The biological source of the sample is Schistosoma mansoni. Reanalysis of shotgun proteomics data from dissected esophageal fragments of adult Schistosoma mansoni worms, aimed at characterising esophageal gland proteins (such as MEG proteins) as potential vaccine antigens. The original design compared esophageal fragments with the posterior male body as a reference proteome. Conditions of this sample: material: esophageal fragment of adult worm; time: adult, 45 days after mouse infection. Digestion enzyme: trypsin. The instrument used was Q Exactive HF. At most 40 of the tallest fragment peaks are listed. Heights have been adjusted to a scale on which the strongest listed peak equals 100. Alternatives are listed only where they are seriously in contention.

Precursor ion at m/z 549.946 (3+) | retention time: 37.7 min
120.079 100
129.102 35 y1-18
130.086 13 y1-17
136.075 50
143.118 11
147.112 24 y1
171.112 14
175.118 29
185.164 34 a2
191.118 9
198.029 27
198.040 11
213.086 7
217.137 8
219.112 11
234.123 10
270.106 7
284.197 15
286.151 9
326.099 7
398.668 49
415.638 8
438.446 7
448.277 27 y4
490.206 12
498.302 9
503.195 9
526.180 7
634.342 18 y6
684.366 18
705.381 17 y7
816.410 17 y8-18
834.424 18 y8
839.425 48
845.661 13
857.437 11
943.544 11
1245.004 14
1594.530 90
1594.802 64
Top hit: VLPM(+15.99)NSGVEAGETSIK
Estimated probability: 90%
Modified residues: oxidation on M4; Formula: C69H118N18O26S; Theoretical neutral mass: 1646.8185 Da; Matched intensity: 23%; Bond coverage: 5 of 15; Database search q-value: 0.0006; Residues the ladder does not order: V1-V8, G11-E12, T13-I15